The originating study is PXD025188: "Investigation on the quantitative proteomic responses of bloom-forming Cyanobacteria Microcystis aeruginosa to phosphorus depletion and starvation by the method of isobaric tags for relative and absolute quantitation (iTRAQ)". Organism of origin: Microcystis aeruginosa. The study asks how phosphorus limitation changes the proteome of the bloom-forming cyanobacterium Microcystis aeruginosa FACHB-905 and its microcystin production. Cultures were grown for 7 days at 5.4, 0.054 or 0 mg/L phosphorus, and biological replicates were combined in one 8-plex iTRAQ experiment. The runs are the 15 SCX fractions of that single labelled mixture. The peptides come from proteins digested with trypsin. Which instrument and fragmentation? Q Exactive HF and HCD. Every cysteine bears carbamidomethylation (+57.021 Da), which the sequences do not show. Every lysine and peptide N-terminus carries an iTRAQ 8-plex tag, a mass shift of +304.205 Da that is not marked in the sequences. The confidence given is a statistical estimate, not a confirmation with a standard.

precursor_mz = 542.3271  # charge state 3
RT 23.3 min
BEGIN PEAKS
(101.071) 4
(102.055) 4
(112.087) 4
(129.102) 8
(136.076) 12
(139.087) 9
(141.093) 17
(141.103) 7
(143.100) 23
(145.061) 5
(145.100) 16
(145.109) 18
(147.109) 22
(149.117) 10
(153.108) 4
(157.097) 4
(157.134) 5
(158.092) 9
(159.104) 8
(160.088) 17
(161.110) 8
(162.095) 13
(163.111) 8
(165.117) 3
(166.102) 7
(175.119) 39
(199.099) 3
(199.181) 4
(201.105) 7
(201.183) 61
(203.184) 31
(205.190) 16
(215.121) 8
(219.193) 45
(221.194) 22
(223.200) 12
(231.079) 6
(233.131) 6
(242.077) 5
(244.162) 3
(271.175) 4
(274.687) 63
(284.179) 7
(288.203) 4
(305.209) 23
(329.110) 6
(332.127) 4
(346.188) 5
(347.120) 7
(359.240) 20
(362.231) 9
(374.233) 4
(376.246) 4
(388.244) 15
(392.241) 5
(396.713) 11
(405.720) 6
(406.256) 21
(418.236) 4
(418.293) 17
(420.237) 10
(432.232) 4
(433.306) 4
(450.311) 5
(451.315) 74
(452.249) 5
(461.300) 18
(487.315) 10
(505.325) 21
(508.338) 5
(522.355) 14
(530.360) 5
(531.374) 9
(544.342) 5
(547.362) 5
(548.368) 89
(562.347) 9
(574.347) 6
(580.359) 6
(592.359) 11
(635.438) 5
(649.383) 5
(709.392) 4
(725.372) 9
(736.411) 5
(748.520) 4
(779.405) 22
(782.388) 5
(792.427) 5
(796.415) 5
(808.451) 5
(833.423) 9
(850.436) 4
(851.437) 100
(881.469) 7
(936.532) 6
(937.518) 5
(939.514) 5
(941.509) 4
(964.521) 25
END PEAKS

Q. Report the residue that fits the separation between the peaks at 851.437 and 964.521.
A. The two peaks differ by 113.084; this matches leucine or isoleucine (L/I), residue mass 113.084.

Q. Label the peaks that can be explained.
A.
y1 +K	451.315
y2 +P	548.368
y2 2+	274.687
b1 +T	406.256
b2 +V	505.325
b3 +S	592.359
b4 +G	649.383
b5 +S	736.411
b6 +D	851.437
b7 +L	964.521
y1-H2O	433.306
y2-H2O	530.360
b2-H2O	487.315
b3-H2O	574.347
b6-H2O	833.423
a7	936.532
int(SGSD)	347.120
whole tag	305.209

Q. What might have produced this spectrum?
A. TVSGSDLIPK
Estimated probability: 99%
Not ruled out: none found

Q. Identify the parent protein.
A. Phosphoglucomutase/phosphomannomutase (MAE_44300, B0JTE9), residues 295 to 304.

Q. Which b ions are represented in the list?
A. b1, b2, b3, b4, b5, b6 and b7.